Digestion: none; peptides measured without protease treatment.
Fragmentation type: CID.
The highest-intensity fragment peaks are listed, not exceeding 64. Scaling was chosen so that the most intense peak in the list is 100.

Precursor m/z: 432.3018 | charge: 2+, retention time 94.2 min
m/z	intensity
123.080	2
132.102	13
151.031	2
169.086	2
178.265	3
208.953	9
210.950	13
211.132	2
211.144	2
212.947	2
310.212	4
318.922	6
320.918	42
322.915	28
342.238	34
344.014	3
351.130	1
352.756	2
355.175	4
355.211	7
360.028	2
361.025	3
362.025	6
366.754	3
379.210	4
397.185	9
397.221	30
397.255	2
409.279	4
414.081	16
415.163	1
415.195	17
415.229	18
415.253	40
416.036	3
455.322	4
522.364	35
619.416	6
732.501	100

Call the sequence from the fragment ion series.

The precursor sits at m/z 432.3018 with charge 2+, so the neutral mass is 862.589 Da.

y series, C-terminal residue first, counted from water plus a proton (19.018):
y1 132.102: +113.084 = L/I
y3 342.238: +210.136 = possibly L/I + P (order not shown)
y4 455.322: +113.084 = L/I
Taking the last y ion from MH+ leaves 408.27 = an unassigned stretch

b ladder, read from the N-terminal end, beginning with a proton (1.007):
b2 211.144: +210.137 = possibly L/I + P (order not shown)
b3 310.212: +99.068 = V
b4 409.279: +99.067 = V
b5 522.364: +113.085 = L/I
b6 619.416: +97.052 = P
b7 732.501: +113.085 = L/I
Delta (MH+ - H2O - last b): 113.08 = L/I

The steps fix <gap 210.137>VVLPLL, where a mass stands for residues that they leave open. Any L could be I.

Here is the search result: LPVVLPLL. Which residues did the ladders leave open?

The gap of 210.137 is LP, calculated 210.137.
The whole peptide comes to 862.589 Da, against 862.589 measured.

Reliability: 90%
Not ruled out: VPLVLPLL, probability 10%
Assigned peaks (top candidate): 132.102 = y1, 211.144 = b2, 310.212 = b3, 342.238 = y3, 409.279 = b4, 455.322 = y4, 522.364 = b5, 619.416 = b6, 732.501 = b7